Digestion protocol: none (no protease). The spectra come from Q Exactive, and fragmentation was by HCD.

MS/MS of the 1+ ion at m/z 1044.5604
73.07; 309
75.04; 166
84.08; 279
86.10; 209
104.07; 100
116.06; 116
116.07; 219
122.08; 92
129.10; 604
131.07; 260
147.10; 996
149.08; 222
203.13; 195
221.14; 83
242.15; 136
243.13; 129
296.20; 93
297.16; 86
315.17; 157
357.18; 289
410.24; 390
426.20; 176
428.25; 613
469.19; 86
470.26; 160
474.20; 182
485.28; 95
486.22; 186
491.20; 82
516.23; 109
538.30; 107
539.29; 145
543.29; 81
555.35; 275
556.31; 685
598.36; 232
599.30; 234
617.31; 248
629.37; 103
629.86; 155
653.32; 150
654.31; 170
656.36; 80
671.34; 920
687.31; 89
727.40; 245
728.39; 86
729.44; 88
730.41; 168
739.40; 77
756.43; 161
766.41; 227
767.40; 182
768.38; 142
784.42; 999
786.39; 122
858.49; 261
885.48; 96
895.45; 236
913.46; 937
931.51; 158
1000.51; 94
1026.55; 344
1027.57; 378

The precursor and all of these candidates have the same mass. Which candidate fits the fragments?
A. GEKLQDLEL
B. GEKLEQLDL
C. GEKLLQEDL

A, which is GEKLQDLEL.

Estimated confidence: high, 99%
Fragment annotation: Imm-K-NH3 = 84.08, Imm-L/I = 86.10, int. LQ = 242.15, y2-H2O = 243.13, b3 = 315.17, int. LQD = 357.18, b4-H2O = 410.24, b4 = 428.25, int. QDLE = 486.22, b5-H2O = 538.30, b5-NH3 = 539.29, b5 = 556.31, y5-H2O = 599.30, y5 = 617.31, b6-H2O = 653.32, b6-NH3 = 654.31, b6 = 671.34, a7 = 756.43, b7-H2O = 766.41, b7-NH3 = 767.40, b7 = 784.42, y7 = 858.49, b8-H2O = 895.45, b8 = 913.46, prec-H2O = 1026.55